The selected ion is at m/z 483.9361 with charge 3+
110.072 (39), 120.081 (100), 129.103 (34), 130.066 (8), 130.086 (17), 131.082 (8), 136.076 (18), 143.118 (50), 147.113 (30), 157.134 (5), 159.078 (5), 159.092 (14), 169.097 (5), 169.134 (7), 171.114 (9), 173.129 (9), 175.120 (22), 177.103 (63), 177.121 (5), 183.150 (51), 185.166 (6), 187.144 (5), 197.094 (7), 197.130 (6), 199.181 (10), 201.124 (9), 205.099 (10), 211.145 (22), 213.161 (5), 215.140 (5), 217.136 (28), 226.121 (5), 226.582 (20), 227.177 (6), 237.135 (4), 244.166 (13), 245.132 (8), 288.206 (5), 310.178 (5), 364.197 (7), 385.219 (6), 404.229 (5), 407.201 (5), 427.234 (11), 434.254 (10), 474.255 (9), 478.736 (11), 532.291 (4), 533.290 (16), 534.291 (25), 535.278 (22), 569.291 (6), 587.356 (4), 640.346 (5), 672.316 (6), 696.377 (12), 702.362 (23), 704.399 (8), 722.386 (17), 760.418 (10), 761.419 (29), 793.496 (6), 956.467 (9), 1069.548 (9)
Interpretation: GLPIIGNLHQMEK, probability 99%
Molecular formula: C64H108N18O18S
Mass error: +3.8 ppm
Explained intensity: 27%
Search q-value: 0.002
Neutral mass: 1448.786 Da
Explained peaks: 143.118: a2, 110.072: imm(H), 129.103: y1-H2O, 147.113: y1, 535.278: y9++, 130.086: y1-NH3, 427.234: y11+++, 478.736: y8++, 956.467: y8, 171.114: b2, 1069.548: y9, 672.316: y5, 407.201: y3, 640.346: y11++

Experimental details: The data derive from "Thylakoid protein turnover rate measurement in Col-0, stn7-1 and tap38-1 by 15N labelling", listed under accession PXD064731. Organism: Arabidopsis thaliana. Experimental condition: strain: Col-0; genotype: wild type; treatment: 15N metabolic labelling. The proteins underwent trypsin digestion. Peptides were fragmented with HCD and the spectra were recorded on Orbitrap Exploris 240.